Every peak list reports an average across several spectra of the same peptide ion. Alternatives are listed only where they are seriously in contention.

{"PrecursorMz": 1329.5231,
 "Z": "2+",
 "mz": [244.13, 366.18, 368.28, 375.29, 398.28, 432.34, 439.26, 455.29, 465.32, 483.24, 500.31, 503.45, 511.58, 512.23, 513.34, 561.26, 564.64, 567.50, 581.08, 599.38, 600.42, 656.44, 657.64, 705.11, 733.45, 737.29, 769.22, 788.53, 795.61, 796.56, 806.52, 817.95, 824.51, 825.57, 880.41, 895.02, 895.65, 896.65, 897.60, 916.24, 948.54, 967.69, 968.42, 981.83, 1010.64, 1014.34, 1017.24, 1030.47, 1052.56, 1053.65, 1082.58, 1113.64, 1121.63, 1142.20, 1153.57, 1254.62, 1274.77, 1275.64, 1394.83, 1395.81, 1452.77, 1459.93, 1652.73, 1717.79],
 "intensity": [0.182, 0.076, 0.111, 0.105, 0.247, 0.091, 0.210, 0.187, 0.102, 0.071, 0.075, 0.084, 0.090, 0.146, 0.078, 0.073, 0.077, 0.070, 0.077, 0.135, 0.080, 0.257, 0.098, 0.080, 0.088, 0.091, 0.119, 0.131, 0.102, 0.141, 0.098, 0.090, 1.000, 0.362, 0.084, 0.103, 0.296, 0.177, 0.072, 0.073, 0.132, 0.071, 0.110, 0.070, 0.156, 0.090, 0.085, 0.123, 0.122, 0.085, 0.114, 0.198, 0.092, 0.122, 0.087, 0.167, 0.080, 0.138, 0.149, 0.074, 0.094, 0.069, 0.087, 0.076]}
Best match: MYQ[Deamidated]GAGADM[Oxidation]GGSGGM[Oxidation]DEDAPAGSGGPGPK
Confidence: 0.55
Not ruled out: M[Oxidation]YQ[Deamidated]GAGADM[Oxidation]GGSGGMDEDAPAGSGGPGPK, 0.20; M[Oxidation]YQ[Deamidated]GAGADMGGSGGM[Oxidation]DEDAPAGSGGPGPK, 0.10
The fragments leave the site open.
Fragment matches under the best match: 824.51 = y10; 825.57 = y10 iso1; 895.65 = y11; 656.44 = y8; 398.28 = y4; 455.29 = y5; 244.13 = y2; 896.65 = y11 iso1; 1254.62 = y14; 1010.64 = y12; 512.23 = y6; 599.38 = y7; 806.52 = y10-H2O; 657.64 = y8 iso1; 1121.63 = y13-H2O

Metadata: Sample: Zea mays. These are HCD spectra. Expect fragment mass errors of up to 0.5 m/z.